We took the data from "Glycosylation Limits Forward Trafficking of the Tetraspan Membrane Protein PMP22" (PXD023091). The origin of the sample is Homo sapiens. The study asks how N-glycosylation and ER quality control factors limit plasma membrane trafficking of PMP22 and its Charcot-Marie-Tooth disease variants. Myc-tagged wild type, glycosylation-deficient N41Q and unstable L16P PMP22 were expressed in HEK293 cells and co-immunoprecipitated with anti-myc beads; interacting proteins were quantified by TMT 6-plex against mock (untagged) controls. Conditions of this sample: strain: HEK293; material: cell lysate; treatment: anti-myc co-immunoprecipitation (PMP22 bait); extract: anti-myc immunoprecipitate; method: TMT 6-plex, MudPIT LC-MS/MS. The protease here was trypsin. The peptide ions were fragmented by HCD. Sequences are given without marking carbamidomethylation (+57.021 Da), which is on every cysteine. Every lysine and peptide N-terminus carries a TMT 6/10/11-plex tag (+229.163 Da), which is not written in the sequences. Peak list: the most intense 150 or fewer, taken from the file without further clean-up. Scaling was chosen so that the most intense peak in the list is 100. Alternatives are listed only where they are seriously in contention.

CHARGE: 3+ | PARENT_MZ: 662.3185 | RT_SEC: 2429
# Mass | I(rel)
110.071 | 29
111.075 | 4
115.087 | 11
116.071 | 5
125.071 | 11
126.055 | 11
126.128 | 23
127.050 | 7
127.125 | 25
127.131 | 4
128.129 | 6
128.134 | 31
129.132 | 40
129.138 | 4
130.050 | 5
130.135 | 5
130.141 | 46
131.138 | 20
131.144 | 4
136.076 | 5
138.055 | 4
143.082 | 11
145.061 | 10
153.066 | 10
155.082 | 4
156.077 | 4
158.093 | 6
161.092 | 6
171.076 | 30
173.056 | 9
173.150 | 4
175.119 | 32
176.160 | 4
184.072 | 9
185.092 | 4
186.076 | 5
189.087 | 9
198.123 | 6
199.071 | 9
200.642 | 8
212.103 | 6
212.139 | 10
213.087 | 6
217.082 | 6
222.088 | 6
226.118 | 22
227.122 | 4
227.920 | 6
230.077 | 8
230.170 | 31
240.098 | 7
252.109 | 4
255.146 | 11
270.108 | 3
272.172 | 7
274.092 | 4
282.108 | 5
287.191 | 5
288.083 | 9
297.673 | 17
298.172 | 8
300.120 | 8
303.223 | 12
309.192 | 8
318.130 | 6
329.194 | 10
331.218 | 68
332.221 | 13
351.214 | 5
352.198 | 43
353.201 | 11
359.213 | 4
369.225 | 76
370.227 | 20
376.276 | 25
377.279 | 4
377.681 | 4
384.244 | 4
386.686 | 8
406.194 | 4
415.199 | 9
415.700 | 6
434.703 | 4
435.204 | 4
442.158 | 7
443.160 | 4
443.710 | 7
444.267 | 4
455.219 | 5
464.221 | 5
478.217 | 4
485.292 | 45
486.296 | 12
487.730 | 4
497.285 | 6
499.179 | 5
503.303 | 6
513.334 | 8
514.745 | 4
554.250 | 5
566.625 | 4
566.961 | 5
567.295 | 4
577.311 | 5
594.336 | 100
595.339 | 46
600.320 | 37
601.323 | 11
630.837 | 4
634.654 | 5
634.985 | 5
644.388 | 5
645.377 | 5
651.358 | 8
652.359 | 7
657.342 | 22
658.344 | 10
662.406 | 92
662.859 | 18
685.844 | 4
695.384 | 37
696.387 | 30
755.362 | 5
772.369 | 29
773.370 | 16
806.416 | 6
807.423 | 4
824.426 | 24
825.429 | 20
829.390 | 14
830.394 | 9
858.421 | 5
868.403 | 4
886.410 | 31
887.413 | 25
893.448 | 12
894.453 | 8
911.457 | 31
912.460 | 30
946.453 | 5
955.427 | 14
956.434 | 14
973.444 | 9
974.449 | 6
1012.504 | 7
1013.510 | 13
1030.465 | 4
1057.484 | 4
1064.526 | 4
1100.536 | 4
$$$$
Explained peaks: 594.336 y5, 369.225 y3, 331.218 b1, 595.339 y5 isotope, 130.141 reporter ion, 485.292 b3, 352.198 y3-17, 129.132 reporter ion, 695.384 y6, 600.320 b4, 175.119 y1, 128.134 reporter ion, 886.410 b8, 230.170 intact tag, 911.457 y8, 912.460 y8 isotope, 171.076 int ST-18, 696.387 y6 isotope, 772.369 b6, 887.413 b8 isotope, 127.125 reporter ion, 824.426 y7, 126.128 reporter ion, 657.342 b5, 226.118 int PQ, 131.138 reporter ion, 825.429 y7 isotope, 370.227 y3 isotope, 297.673 y5^2, 773.370 b6 isotope, 956.434 b9-18 isotope, 955.427 b9-18, 829.390 b7, 332.221 b1 isotope, 486.296 b3 isotope, 893.448 y8-18, 303.223 a1, 353.201 y3-17 isotope, 601.323 b4 isotope, 255.146 y2-17, 145.061 int GS, 658.344 b5 isotope, 973.444 b9, 199.071 int SE-18, 288.083 int N[Deamidated]GD, 189.087 int ST, 173.056 int GN[Deamidated], 830.394 b7 isotope, 894.453 y8-18 isotope, 298.172 y5^2 isotope, 230.077 int GN[Deamidated]G, 300.120 int TSE-18, 1012.504 y9, 127.050 int GS-18, 442.158 int PGN[Deamidated]GD, 272.172 y2, 161.092 int ST-28, 217.082 int SE, 318.130 int TSE, 806.416 y7-18, 974.449 b9 isotope, 497.285 y4, 198.123 int PQ-28, 128.129 reporter ion, 158.093 y1-17, 130.135 reporter ion, 499.179 int PGN[Deamidated]GDG, 577.311 y5-17, 351.214 y3-18, 858.421 a8, 868.403 b8-18, 807.423 y7-18 isotope, 227.122 int PQ isotope, 129.138 reporter ion, 131.144 reporter ion, 155.082 int PG, 443.160 int PGN[Deamidated]GD isotope, 127.131 reporter ion, 270.108 int PGN[Deamidated]
Assignment: TPGN[Deamidated]GDGGSTSETPQPPR, 99%
PTMs: deamidation on N4; Formula: C78[13C]4H130N23[15N]O33; Theoretical neutral mass: 1983.9337 Da; Mass error: +0.0 ppm; Backbone bonds with an ion: 16 of 17; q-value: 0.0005; Protein: Mortality factor 4-like protein 1 (MORF4L1, Q9UBU8); Position in protein: 156-173; Species: Homo sapiens; Neutral mass: 1983.934 Da